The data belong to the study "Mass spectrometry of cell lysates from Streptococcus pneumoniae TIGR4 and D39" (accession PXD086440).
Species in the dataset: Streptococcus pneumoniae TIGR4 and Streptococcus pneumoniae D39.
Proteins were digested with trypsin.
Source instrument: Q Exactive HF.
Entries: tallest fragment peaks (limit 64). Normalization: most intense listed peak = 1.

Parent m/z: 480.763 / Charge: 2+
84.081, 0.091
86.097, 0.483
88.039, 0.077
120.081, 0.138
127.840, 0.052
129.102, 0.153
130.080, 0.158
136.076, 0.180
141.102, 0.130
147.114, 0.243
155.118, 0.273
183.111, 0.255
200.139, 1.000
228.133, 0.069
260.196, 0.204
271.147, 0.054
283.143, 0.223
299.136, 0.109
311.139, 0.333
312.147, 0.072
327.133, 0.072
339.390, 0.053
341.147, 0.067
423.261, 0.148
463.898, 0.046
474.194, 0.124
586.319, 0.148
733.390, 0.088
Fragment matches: y1 = 147.114; y2 = 260.196; y3 = 423.261; y4 = 586.319; y5 = 733.390; b2 = 228.133; y1-H2O = 129.102; a2 = 200.139; FY-CO internal = 283.143; YY-CO internal = 299.136; FY internal = 311.139; YY internal = 327.133; imm. K-NH3 = 84.081; imm. L/I = 86.097; imm. F = 120.081; imm. Y = 136.076
Proposed peptide: NIFYYLK, 0.99
Theoretical neutral mass: 959.5117 Da
Share of listed intensity explained: 73%
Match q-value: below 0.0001
Order taken from the database: N1-I2